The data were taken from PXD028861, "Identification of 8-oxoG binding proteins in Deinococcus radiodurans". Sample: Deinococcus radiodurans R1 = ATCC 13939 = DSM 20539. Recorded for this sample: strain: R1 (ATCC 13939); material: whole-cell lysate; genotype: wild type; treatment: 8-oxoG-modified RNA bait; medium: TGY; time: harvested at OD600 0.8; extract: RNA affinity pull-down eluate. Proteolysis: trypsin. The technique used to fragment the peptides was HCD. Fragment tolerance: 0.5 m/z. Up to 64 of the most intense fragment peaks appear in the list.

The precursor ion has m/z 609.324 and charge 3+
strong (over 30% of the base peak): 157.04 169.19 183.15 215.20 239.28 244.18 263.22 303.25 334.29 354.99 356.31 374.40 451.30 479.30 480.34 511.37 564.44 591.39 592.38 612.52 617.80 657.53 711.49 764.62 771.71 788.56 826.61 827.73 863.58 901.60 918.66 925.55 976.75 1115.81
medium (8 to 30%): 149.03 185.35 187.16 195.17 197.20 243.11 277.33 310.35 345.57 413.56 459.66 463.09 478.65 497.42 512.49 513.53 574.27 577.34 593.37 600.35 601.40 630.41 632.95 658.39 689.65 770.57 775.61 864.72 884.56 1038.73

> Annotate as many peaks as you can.
ion	m/z
y3 +AGR	303.25
y4 +A	374.40
y5 +H	511.37
y6 +T	612.52
y7 +V	711.49
y9 +VD	925.55
y10 +I	1038.73
y12(2+) +PV	617.80
b4	479.30
b5 +L	592.38
b6(2+) +P	345.57
b7 +V	788.56
b8 +I	901.60
b10 +VD	1115.81
b7-H2O	770.57
b8-NH3	884.56
y4-H2O or y7(2+)	356.31
y8 or b16(2+)	826.61
b4 isotope	480.34
y5 isotope	512.49
b5 isotope	593.37

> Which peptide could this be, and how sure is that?
[Gln->pyro-Glu]-QETHLPVIVDVTHAAGR
Conf.: confident, 99%
Alternative assignments: none

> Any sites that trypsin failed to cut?
The peptide contains none.

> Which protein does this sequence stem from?
Phospho-2-dehydro-3-deoxyheptonate aldolase/chorismate mutase (DR_1001, Q9RVM6), residues 297 to 313.